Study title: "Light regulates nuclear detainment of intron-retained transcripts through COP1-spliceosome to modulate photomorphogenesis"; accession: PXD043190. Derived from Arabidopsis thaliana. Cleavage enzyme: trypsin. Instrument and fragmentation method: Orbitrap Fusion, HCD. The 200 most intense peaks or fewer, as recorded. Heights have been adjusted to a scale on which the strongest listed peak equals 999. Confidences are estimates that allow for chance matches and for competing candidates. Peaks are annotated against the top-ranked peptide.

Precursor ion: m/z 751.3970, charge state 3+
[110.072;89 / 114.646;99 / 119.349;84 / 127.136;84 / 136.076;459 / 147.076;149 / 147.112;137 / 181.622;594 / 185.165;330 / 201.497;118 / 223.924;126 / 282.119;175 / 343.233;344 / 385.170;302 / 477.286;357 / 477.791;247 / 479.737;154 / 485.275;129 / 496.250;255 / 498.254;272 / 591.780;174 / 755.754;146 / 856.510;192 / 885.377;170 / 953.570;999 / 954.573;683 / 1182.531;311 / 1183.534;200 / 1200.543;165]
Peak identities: 110.072 imm(H) | 136.076 imm(Y) | 147.112 y1 | 282.119 b3 | 343.233 y3 | 385.170 int(PTGE) | 477.286 y9(2+) | 477.791 y9(2+) isotope | 496.250 b5 | 498.254 int(PTGEI) | 856.510 y8 | 953.570 y9 | 954.573 y9 isotope | 1182.531 b11-H2O | 1183.534 b11-H2O isotope | 1200.543 b11
Shortlist:
#1 GSHITPVDEYTVPTGEILPVK (90%)
Modified residues: none
Elemental formula: C102H162N24O33
Matched intensity: 69%
Backbone bonds with an ion: 7 of 20
Cleavage: one end was not made by the enzyme